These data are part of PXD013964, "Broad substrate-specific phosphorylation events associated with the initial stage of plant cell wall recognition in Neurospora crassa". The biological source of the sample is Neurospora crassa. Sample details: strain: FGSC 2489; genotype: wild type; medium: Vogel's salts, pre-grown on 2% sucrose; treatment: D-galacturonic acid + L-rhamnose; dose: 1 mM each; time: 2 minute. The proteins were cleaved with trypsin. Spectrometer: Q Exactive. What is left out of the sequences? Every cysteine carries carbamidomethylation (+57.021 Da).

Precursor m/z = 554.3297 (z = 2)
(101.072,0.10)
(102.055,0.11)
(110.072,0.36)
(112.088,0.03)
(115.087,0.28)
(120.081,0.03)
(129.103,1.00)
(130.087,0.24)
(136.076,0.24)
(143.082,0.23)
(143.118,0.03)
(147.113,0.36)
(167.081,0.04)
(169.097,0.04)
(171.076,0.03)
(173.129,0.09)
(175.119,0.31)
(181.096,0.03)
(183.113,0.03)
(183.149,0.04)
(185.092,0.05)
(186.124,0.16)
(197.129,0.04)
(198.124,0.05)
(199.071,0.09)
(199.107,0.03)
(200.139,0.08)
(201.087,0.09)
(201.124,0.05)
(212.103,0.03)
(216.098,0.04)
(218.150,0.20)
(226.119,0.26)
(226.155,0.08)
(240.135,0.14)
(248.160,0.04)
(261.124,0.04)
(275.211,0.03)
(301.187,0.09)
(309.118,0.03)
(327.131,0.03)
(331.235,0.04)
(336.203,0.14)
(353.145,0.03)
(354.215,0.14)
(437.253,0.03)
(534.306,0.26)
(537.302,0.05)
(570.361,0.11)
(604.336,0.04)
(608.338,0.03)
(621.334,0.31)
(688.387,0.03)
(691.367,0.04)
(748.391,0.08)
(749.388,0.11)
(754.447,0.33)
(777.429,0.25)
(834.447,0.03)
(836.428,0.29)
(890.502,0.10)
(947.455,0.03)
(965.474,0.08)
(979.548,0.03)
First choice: KPQPSPAALAK
Assignment confidence: very strong, 99%
Chemical formula: C50H86N14O14 | Mass error: +0.0 ppm | Share of listed intensity explained: 44% | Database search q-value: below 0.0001 | Protein match: Peroxin 11C (NCU06275, Q7SB66) | Stretches of unproven order: P4-S5, P6-A8
Peak assignments: imm(Q) = 101.072; y1-H2O = 129.103; y1-NH3 = 130.087; y1 = 147.113; y2-H2O = 200.139; y2-NH3 = 201.124; y2 = 218.150; b2 = 226.155; PAA internal = 240.135; y3 = 331.235; b3-H2O = 336.203; b3 = 354.215; PSPAAL internal = 537.302; y6 = 570.361; y8 = 754.447; b8 = 777.429; b9 = 890.502; y10 = 979.548